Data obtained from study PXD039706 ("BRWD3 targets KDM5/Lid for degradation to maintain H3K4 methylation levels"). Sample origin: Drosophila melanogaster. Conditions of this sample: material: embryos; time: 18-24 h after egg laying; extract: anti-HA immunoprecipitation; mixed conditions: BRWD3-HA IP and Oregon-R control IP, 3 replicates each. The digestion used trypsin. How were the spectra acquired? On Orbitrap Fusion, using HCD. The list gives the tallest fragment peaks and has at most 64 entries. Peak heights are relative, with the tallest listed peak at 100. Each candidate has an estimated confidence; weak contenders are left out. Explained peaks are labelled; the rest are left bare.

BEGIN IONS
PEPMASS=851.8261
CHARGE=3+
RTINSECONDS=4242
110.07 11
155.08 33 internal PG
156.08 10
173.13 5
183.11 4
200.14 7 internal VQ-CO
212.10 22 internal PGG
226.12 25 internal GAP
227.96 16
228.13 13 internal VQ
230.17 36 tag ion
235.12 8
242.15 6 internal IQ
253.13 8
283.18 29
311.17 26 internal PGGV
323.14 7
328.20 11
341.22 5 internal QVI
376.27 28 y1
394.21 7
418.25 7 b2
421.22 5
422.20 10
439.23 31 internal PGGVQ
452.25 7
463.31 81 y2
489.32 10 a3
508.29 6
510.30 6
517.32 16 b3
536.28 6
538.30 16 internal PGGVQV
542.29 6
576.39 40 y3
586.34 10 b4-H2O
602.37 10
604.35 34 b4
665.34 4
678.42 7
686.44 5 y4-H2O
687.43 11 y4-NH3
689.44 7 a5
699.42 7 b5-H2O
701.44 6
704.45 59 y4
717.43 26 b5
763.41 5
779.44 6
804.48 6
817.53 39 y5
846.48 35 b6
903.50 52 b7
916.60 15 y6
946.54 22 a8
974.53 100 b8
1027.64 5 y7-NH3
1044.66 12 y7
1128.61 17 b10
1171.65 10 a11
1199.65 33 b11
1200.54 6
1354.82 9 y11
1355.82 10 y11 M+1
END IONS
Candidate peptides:
#1 [TMT6plex]-TSVSIEGAPGAPGGVQVIQISK[TMT6plex] (0.99)
Formula: C107[13C]8H195N27[15N]2O35
Calculated mass: 2552.4579 Da
Matched intensity: 81%
Backbone bonds with an ion: 16 of 21
Residues whose order the peaks leave open: T1-S2, P9-G10, P12-V15